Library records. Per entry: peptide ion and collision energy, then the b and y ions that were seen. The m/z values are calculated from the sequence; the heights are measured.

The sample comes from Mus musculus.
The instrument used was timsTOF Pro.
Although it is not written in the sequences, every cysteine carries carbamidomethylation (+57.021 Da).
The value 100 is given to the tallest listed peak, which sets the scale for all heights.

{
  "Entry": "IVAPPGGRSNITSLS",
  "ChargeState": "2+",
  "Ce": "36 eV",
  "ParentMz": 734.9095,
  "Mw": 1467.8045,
  "mz_values": [306.166, 381.250, 407.214, 520.298, 592.345, 835.478, 877.474, 934.495, 949.521, 991.517, 1062.605, 1088.569],
  "intensity_values": [72, 55, 14, 35, 35, 87, 53, 100, 59, 81, 58, 83],
  "label": ["y3", "b4", "y4", "y5", "b7", "b9", "y8", "y9", "b10", "y10", "b11", "y11"]
}

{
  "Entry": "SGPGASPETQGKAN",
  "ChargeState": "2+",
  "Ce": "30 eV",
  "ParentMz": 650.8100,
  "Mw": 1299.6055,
  "mz_values": [299.135, 370.172, 389.214, 457.204, 517.273, 554.257, 618.321, 683.299, 747.363, 784.347, 844.416, 912.406, 931.448, 969.427, 1002.485, 1059.506, 1097.522],
  "intensity_values": [46, 62, 40, 72, 47, 24, 50, 34, 8, 44, 46, 46, 100, 67, 64, 39, 21],
  "label": ["b4", "b5", "y4", "b6", "y5", "b7", "y6", "b8", "y7", "b9", "y8", "b10", "y9", "b11", "y10", "y11", "b12"]
}

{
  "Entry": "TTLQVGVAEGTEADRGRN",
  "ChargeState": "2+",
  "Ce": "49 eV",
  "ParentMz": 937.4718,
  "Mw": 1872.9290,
  "mz_values": [346.183, 444.245, 502.284, 543.314, 600.335, 688.349, 699.404, 770.441, 899.483, 956.505, 975.460, 1104.503],
  "intensity_values": [28, 56, 92, 62, 100, 44, 54, 55, 63, 57, 20, 22],
  "label": ["y3", "b4", "y4", "b5", "b6", "y6", "b7", "b8", "b9", "b10", "y9", "y10"]
}